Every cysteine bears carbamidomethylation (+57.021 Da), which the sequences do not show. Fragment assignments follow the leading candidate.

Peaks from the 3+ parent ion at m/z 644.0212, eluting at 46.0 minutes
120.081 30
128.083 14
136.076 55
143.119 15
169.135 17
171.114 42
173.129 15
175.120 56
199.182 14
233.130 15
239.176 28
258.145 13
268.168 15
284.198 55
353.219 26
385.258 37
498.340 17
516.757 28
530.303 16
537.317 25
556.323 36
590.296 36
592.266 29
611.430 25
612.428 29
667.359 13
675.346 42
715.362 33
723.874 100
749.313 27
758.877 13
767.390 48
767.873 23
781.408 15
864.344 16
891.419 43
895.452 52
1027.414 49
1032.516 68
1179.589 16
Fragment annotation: 120.081 [imm(F)], 143.119 [a(2)], 171.114 [b(2)], 175.120 [y(1)], 268.168 [PGL internal], 284.198 [b(3)], 516.757 [y(8)++], 530.303 [y(4)], 590.296 [y(9)++], 667.359 [y(5)], 675.346 [y(11)++], 715.362 [y(12)-NH3++], 723.874 [y(12)++], 758.877 [y(13)-NH3++], 767.390 [y(13)++], 781.408 [y(6)], 895.452 [y(7)], 1032.516 [y(8)], 1179.589 [y(9)]
Top hit: IGLLSPGLFHNNHNLQR (0.99)
Molecular formula: C86H136N28O23 | Calculated monoisotopic mass: 1929.0333 Da | Explained intensity: 56% | Bonds covered: 12 of 16 | Protein match: Leucine-rich repeat-containing protein 15 (LRRC15, Q8TF66) | Organism: Homo sapiens

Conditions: The sample was taken from Homo sapiens. Dissociation method: HCD.